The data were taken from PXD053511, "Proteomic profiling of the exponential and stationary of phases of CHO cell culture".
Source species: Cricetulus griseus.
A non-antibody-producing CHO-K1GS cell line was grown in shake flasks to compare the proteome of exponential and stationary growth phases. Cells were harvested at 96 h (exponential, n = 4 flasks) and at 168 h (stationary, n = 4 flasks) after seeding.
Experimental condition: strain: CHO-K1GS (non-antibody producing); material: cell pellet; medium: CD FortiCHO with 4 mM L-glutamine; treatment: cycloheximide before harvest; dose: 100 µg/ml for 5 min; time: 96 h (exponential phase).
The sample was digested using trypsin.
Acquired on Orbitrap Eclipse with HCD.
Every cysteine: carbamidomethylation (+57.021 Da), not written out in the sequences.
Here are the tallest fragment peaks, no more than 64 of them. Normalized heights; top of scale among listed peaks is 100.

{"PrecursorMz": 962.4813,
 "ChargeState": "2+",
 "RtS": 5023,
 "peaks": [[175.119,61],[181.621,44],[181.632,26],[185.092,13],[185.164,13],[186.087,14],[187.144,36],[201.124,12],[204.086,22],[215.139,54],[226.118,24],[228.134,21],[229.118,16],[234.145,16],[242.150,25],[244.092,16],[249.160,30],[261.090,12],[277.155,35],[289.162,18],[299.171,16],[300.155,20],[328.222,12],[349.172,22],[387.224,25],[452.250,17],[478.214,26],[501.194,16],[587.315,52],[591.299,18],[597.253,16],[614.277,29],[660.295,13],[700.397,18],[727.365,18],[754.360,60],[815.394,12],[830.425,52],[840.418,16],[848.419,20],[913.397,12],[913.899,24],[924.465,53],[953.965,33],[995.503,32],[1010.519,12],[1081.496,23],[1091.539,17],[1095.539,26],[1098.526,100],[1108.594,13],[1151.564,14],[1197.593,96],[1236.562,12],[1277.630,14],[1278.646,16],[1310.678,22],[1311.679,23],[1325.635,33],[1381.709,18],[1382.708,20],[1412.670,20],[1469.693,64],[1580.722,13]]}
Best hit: LDAENAIVHMGGQWLGGR
Chance of being right: 99%
Lower-ranked matches: none found
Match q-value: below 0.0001
Assignments: y1 (175.119), a2 (201.124), int. LGG (228.134), b2 (229.118), y3 (289.162), int. NAI (299.171), b3 (300.155), b6-17 (597.253), b6 (614.277), b7 (727.365), y8 (830.425), y16^2 (848.419), precursor-17^2 (953.965), y10-17 (1081.496), y10 (1098.526), y11 (1197.593), y12 (1310.678), y12 isotope (1311.679), y13 (1381.709), y13 isotope (1382.708)
Probably co-isolated: TLLQGSGCLAGIYLEDSK (2+, m/z 962.99): b2 (215.139), y2 (234.145), b3 (328.222), y3 (349.172), y4 (478.214), y5 (591.299), y6 (754.360), y8 (924.465), y9 (995.503), y10 (1108.594), y12 (1325.635), y13 (1412.670), y14 (1469.693)